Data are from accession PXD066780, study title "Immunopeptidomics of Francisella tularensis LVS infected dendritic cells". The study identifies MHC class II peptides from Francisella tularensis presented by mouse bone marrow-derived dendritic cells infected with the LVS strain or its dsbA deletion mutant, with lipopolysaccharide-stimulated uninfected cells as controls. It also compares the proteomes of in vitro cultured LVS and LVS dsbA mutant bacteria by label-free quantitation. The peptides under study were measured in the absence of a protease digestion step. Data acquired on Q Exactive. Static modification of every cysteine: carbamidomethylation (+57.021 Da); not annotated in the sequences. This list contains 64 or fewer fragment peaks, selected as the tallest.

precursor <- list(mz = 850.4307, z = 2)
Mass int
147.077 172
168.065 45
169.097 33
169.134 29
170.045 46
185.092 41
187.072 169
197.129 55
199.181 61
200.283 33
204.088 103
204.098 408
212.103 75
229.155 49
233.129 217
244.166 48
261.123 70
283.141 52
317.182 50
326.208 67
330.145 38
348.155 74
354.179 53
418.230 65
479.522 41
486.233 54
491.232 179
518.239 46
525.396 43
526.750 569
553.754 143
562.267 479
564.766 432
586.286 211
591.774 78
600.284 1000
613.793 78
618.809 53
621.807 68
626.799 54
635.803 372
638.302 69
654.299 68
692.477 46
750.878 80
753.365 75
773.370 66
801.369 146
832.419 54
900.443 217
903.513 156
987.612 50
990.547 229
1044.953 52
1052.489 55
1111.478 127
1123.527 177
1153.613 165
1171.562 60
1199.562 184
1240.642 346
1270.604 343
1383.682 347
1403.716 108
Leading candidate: FPGAQHYVGGNAALIGQ
Match confidence: 99%
Calculated monoisotopic mass: 1698.8478 Da
Share of listed intensity explained: 47%
Backbone bonds with an ion: 9 of 16
Species: Mus musculus
Neutral mass: 1698.847 Da
Fragment assignments:
147.077,y1
204.098,y2
317.182,y3
638.302,b6
801.369,b7
900.443,b8
564.766,b11^2
1199.562,b12
600.284,b12^2
1270.604,b13
635.803,b13^2
1383.682,b14
187.072,y2-NH3
591.774,b12-NH3^2
626.799,b13-H2O^2
773.370,a7
1171.562,a12
354.179,int PGAQ
654.299,int PGAQHY